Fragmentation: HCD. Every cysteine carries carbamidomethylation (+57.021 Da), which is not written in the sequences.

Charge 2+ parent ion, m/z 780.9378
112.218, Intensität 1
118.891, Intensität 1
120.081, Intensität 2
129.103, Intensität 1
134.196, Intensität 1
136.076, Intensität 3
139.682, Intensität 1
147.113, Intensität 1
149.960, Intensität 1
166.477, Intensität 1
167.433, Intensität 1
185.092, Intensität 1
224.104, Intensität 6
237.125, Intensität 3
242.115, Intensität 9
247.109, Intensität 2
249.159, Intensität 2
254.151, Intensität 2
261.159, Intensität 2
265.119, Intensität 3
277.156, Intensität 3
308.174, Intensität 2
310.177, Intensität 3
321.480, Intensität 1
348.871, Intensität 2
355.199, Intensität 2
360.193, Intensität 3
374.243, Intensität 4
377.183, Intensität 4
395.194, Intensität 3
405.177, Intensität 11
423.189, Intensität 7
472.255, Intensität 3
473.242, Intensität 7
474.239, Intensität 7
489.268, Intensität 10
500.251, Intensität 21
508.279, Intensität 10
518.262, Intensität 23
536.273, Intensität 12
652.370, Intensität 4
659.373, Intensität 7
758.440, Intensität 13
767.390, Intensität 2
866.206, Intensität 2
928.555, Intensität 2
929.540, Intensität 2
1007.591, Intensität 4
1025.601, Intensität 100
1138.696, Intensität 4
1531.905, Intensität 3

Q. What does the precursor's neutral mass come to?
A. The calculation (m/z − 1.00728) × 2 returns 1559.861 Da.

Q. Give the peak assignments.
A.
| m/z | ion |
|---|---|
| 147.113 | y1 +K |
| 374.243 | y3 +NI |
| 489.268 | y4 +N[+0.9840] |
| 659.373 | y6 +GL |
| 758.440 | y7 +V |
| 928.555 | y9 +GI |
| 1025.601 | y10 +P |
| 1138.696 | y11 +L |
| 423.189 | b4 |
| 536.273 | b5 +L |
| 129.103 | y1-H2O |
| 242.115 | b3-H2O |
| 405.177 | b4-H2O |
| 518.262 | b5-H2O |
| 395.194 | a4 |
| 508.279 | a5 |
| 237.125 | int(TY-CO) |
| 247.109 | int(TY-H2O) |
| 249.159 | int(YL-CO) |
| 265.119 | int(TY) |
| 277.156 | int(YL) |
| 136.076 | immonium Y |

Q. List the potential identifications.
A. GTTYLPGIVGLN[+0.9840]NIK
Confidence: 0.95

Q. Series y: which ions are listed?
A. y1, y3, y4, y6, y7, y9, y10 and y11.